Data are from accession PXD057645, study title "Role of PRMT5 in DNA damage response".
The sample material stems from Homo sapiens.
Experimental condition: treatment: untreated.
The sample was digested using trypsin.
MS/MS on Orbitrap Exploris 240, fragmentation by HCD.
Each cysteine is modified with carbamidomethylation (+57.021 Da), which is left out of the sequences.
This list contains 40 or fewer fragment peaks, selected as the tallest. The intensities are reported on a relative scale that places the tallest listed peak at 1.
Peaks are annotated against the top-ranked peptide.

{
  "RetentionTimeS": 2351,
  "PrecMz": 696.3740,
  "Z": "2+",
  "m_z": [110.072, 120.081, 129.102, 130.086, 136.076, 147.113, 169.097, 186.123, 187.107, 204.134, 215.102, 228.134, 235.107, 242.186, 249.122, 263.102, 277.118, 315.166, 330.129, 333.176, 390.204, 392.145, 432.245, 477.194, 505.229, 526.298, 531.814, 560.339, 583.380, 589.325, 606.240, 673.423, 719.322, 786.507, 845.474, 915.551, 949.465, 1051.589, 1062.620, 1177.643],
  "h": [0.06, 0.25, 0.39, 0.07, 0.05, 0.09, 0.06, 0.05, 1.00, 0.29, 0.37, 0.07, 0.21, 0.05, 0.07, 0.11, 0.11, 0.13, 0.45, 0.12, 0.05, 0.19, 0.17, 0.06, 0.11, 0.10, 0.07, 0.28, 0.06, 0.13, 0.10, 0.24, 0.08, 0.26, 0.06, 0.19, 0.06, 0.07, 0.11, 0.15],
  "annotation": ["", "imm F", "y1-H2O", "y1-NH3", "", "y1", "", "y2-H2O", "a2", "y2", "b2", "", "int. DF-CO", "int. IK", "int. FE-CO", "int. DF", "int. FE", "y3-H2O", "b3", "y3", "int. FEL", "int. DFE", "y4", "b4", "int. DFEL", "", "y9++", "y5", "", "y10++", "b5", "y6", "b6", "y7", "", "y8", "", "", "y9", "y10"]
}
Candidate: DVDFELIKVEGK - 99%
Modified residues: none | Chemical formula: C63H102N14O21 | Precursor mass error: -0.7 ppm | Bond coverage: 10 of 11 | Observed mass: 1390.733 Da | Residues the ladder does not order: D1-V2